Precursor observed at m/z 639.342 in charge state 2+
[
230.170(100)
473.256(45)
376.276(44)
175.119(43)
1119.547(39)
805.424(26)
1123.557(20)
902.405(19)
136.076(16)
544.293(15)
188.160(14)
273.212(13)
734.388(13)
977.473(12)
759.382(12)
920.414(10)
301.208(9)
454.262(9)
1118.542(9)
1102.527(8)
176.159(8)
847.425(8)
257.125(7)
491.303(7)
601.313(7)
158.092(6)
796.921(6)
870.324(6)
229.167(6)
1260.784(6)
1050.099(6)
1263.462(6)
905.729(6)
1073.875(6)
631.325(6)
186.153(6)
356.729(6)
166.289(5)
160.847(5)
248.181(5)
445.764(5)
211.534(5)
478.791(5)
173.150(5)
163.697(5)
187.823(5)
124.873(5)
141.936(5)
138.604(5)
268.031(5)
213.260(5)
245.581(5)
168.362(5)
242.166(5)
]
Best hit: [+229.1629]-AGDAGGEDK[+229.1629] (confidence 99%)
Mods: a TMT 6/10/11-plex tag on the N-terminus and a TMT 6/10/11-plex tag on K9
Theoretical neutral mass: 1276.6665 Da
Explained intensity: 46%
Protein's organism: Mus musculus
Interpreted peaks:
y1 376.276
y2 491.303
y5 734.388
y6 805.424
y8 977.473
b1 301.208
b3 473.256
b4 544.293
b5 601.313
b8 902.405
a1 273.212
intact tag 230.170

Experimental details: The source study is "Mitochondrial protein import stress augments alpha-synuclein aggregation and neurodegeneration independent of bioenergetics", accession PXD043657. Biological source: Mus musculus. Conditions of this sample: material: spinal cord, Triton X-100 insoluble fraction; extract: 0.5% Triton X-100 insoluble fraction. Protein digestion was performed with trypsin. Measured on Orbitrap Fusion Lumos.